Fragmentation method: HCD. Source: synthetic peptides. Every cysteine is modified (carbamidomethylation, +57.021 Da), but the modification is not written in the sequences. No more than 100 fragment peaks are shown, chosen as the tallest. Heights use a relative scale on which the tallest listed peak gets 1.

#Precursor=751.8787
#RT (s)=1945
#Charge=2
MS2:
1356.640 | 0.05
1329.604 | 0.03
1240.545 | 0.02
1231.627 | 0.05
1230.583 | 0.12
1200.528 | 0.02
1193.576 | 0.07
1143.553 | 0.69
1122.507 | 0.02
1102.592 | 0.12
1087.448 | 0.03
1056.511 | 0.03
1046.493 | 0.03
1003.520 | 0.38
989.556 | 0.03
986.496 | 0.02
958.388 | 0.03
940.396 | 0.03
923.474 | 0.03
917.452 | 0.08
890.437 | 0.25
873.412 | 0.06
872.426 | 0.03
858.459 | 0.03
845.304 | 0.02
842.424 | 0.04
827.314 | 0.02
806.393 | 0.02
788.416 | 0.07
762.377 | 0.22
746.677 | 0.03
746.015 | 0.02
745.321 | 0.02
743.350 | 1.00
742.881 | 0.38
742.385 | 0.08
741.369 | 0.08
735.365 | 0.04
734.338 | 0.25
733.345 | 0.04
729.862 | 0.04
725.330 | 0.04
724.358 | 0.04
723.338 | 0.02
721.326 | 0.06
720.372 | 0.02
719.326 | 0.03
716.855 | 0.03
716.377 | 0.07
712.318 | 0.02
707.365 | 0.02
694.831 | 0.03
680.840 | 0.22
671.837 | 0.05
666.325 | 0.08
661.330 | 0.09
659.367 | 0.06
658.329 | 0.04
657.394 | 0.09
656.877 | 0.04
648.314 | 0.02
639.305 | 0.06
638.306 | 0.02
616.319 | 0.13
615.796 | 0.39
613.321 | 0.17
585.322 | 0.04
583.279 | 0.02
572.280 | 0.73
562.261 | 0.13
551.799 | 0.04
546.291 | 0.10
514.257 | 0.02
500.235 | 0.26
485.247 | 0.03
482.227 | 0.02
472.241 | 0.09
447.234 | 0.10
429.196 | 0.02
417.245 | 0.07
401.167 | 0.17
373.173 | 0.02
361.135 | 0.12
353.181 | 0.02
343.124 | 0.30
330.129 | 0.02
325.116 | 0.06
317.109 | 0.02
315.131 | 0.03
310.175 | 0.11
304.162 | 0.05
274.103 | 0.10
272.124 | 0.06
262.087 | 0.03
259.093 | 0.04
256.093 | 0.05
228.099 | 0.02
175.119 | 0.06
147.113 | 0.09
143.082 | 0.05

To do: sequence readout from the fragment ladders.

For the precursor at m/z 751.8787 in charge state 2+, the neutral mass is 1501.743 Da.

y ladder from the C-terminus, baseline water + proton = 19.018:
y1 147.113: +128.095 = K
y2 310.175: +163.062 = Y
y3 447.234: +137.059 = H
y4 562.261: +115.027 = D
y5 661.330: +99.069 = V
y6 762.377: +101.047 = T
y7 890.437: +128.060 = Q
y8 1003.520: +113.083 = L/I
y9 1102.592: +99.072 = V
y10 1231.627: +129.035 = E
From the final y ion to the full peptide (MH+): 271.12 = a gap that could be D + R

We read the b series from the N-terminus, starting from a proton (1.007):
b2 143.082: +142.075 = maybe A + A
b3 272.124: +129.042 = E
b4 401.167: +129.043 = E
b5 500.235: +99.068 = V
b6 613.321: +113.086 = L/I
b7 741.369: +128.048 = Q
b8 842.424: +101.055 = T
b10 1056.511: +214.087 = a gap that could be D + V
b11 1193.576: +137.065 = H
b12 1356.640: +163.064 = Y
How far from the last b ion to MH+ minus water? 128.10 = K

These steps get as far as [gap 142.075]EEVLQTVDHYK, leaving the gaps open. Read L as L or I.

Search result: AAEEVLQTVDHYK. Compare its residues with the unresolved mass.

142.075: AA, 142.074 by calculation
Whole peptide: calculated 1501.741 Da, measured 1501.743.

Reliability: almost certain
Ions assigned: {"143.082": "b2", "147.113": "y1", "272.124": "b3", "310.175": "y2", "330.129": "internal AEE", "373.173": "a4", "401.167": "b4", "429.196": "internal AEEV", "447.234": "y3", "472.241": "a5", "482.227": "b5-H2O", "500.235": "b5", "551.799": "y9^2+", "562.261": "y4", "585.322": "a6", "613.321": "b6", "616.319": "y10^2+", "661.330": "y5", "671.837": "y11-H2O^2+", "680.840": "y11^2+", "741.369": "b7", "762.377": "y6", "842.424": "b8", "872.426": "y7-H2O", "873.412": "y7-NH3", "890.437": "y7", "923.474": "b9-H2O", "986.496": "y8-NH3", "1003.520": "y8", "1056.511": "b10", "1102.592": "y9", "1193.576": "b11", "1231.627": "y10", "1356.640": "b12"}
Probably co-isolated: DGTSPEEEIEIER (2+, m/z 752.34): y1 175.119, b3 274.103, y2 304.162, b4 361.135, y3 417.245, y4 546.291, y5 659.367, y6 788.416, y7 917.452, y8 1046.493, b10 1087.448, y9 1143.553, b11 1200.528, y10 1230.583